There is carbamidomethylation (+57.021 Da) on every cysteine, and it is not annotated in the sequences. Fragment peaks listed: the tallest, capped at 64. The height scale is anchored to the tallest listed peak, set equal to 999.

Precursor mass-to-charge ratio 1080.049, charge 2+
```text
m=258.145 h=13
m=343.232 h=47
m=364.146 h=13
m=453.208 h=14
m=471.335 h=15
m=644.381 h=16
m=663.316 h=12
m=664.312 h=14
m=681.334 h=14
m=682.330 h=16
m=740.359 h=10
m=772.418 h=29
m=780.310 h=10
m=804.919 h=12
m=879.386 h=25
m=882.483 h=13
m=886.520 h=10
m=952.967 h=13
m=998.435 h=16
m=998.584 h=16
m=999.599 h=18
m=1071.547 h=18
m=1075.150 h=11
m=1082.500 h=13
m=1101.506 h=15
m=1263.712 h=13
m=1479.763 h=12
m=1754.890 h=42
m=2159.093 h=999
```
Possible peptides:
#1 GVTFFESETYLIEGDKPVK (0.90)
Modified residues: none; Chemical formula: C100H151N21O32; Cleavages seen: 8 of 18; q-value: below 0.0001; Protein: Serine protease, peptidase family S9A (CCNA_03802, A0A0H3CD87); Protein positions: 281-299; Organism: Caulobacter vibrioides
Fragment assignments: 343.232 y3; 471.335 y4; 772.418 y7; 998.584 y9; 1754.890 y15; 258.145 b3; 681.334 b6; 998.435 b9; 663.316 b6-H2O; 879.386 b8-H2O; 1071.547 precursor-NH3^2+; 2159.093 precursor

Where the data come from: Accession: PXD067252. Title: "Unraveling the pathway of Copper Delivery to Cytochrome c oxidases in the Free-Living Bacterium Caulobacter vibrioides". Sample species: Caulobacter vibrioides NA1000. The study examines how Caulobacter vibrioides delivers copper to its aa3-type and cbb3-type cytochrome c oxidases, including the roles of the FixI ATPase, the PccA chaperone, CtaG and the outer membrane receptor TccA. Label-free proteomics compared whole-cell proteomes of wild type and Cu-trafficking or oxidase mutants, and of cells grown aerobically or microaerobically in PYE medium. Sample details: strain: NA1000; material: whole cells. Protease: trypsin. Spectrometer: timsTOF Pro.